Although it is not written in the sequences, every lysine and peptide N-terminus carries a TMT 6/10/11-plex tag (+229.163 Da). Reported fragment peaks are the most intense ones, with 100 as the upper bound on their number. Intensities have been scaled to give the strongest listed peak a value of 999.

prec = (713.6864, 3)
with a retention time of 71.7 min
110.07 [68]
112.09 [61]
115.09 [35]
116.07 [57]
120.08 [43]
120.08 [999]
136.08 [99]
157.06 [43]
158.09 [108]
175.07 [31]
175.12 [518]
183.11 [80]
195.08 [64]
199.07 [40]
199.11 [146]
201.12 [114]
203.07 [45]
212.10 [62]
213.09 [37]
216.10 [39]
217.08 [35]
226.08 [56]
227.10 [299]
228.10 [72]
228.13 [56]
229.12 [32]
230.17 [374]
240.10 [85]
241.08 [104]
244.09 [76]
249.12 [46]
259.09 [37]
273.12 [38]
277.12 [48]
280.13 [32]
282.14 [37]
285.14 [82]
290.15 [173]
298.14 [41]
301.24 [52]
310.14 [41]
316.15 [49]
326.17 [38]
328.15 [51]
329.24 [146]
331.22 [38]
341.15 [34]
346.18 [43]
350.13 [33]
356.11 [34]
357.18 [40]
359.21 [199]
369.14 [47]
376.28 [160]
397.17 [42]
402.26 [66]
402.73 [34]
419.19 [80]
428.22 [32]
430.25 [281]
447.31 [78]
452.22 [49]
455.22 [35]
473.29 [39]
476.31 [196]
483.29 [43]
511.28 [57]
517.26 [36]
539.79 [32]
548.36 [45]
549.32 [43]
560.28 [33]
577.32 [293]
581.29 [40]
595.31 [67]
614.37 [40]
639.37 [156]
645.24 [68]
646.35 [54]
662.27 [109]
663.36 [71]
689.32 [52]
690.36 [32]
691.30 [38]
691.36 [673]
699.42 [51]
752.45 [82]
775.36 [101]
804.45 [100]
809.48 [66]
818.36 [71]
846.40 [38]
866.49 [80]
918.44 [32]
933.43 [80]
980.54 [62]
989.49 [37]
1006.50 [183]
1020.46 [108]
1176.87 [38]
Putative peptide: EAFNISDLSSALNEEDR
ID confidence: high
Mods: only the fixed ones; Molecular formula: C87[13C]4H144N23[15N]O35; Calculated mass: 2138.0330 Da; Share of listed intensity explained: 60%; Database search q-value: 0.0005
Peak assignments:
  112.09 imm(R-17)
  120.08 imm(F)
  157.06 SS-18 internal
  158.09 y1-17
  175.07 SS internal
  175.12 y1
  183.11 IS-18 internal
  201.12 IS internal
  203.07 SD internal
  216.10 NE-28 internal
  226.08 NE-18 internal
  228.13 NI internal
  229.12 DL internal
  230.17 tag ion
  241.08 EE-18 internal
  244.09 NE internal
  259.09 EE internal
  273.12 y2-17
  290.15 y2
  298.14 ISD-18 internal
  316.15 ISD internal
  331.22 a1
  357.18 LNE internal
  359.21 b1
  402.26 a2
  419.19 y3
  430.25 b2
  549.32 a3
  577.32 b3
  645.24 y5-17
  662.27 y5
  663.36 a4
  691.36 b4
  775.36 y6
  804.45 b5
  846.40 y7
  933.43 y8
  1006.50 b7
  1020.46 y9

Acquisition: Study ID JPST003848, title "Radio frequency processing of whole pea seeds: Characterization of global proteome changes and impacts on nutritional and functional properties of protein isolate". Organism of origin: Lathyrus oleraceus subsp. oleraceus. Protein digestion was performed with trypsin. Instrument: Q Exactive, HCD.